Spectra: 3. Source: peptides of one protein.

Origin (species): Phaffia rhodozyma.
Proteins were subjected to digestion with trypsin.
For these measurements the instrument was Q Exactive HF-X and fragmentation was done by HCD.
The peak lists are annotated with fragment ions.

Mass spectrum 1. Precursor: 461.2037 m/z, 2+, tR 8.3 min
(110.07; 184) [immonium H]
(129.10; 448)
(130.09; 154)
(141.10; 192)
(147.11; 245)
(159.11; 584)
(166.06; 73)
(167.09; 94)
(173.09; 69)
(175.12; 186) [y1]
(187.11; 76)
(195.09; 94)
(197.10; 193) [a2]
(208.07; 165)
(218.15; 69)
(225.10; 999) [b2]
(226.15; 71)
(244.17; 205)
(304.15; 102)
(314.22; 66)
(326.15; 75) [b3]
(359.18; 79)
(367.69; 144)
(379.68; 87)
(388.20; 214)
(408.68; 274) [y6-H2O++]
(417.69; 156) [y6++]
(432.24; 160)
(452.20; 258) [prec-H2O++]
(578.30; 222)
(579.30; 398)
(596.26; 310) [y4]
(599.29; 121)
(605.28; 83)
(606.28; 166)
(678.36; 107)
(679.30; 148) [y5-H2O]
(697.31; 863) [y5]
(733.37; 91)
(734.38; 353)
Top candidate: SHTC(cam)FNR
Confidence: 98%
Alternatives: n/a

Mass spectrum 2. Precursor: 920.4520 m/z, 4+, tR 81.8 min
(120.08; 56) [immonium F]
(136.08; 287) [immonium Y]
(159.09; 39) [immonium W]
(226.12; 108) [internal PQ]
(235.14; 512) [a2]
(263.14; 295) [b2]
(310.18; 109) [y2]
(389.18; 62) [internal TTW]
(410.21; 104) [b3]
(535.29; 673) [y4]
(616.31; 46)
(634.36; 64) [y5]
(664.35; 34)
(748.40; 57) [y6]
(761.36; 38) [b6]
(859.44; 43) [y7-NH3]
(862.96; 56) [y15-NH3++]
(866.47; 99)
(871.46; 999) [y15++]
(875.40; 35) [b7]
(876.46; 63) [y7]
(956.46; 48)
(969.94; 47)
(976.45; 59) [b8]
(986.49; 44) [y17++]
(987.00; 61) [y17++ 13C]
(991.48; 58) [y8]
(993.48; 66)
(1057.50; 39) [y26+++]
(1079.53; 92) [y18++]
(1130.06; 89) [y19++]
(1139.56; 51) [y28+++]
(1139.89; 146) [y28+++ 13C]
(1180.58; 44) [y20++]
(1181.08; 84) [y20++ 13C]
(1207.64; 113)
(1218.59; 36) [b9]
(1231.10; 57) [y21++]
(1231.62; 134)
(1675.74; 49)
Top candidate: VYFVDHNTK(gg)TTTWDDPRLPSSLDQNVPQYK
Confidence: 99%
Alternatives: n/a

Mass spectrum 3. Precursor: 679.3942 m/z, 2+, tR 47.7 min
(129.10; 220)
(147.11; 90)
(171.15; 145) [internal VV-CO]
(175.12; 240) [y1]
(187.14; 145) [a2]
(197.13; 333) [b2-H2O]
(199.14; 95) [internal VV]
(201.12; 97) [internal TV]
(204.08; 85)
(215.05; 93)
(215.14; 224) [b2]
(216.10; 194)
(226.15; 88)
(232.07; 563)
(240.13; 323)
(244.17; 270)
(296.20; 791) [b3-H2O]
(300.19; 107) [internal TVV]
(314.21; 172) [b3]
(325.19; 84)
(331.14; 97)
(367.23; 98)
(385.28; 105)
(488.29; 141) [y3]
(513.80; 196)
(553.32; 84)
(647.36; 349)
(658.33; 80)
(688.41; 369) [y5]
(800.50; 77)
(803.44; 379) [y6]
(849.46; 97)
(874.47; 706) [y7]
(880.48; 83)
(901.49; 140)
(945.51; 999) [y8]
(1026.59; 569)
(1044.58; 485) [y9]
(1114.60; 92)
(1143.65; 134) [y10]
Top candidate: LTVVAADSLAK(gg)R
Confidence: 99%
Alternatives: n/a

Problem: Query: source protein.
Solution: E3 ubiquitin-protein ligase (A0A0F7SQ62).

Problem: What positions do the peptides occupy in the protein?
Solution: LTVVAADSLAKR (15-26), VYFVDHNTKTTTWDDPRLPSSLDQNVPQYK (442-471), SHTCFNR (813-819).

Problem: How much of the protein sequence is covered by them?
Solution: 6% of the protein: 49 of 848 residues.